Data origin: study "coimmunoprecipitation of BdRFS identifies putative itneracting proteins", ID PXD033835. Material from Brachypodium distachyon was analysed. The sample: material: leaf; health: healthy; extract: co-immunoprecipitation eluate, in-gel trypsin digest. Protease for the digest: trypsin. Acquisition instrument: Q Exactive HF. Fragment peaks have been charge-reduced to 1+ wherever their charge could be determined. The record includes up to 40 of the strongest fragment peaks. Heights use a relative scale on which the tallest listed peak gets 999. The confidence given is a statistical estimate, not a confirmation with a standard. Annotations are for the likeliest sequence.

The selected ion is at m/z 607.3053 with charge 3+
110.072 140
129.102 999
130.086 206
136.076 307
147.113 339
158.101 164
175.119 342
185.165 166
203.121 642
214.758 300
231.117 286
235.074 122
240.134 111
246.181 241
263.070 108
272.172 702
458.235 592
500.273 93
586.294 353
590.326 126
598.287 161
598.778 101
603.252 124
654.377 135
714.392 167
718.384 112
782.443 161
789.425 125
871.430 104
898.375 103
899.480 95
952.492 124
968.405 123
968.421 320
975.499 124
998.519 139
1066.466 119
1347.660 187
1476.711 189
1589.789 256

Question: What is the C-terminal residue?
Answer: R = arginine.

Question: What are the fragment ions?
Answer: 175.12 (y1 +R); 458.24 (y4 +PGE); 586.29 (y5 +Q); 714.39 (y6 +K); 975.50 (y8 +NF); 1347.66 (y11 +KEN[Deamidated]); 1476.71 (y12 +E); 1589.79 (y13 +I); 231.12 (b2 +MV); 203.12 (a2); 500.27 (int. IEKE)

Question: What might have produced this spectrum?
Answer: MVIEKEN[Deamidated]NFKQPGER, 90%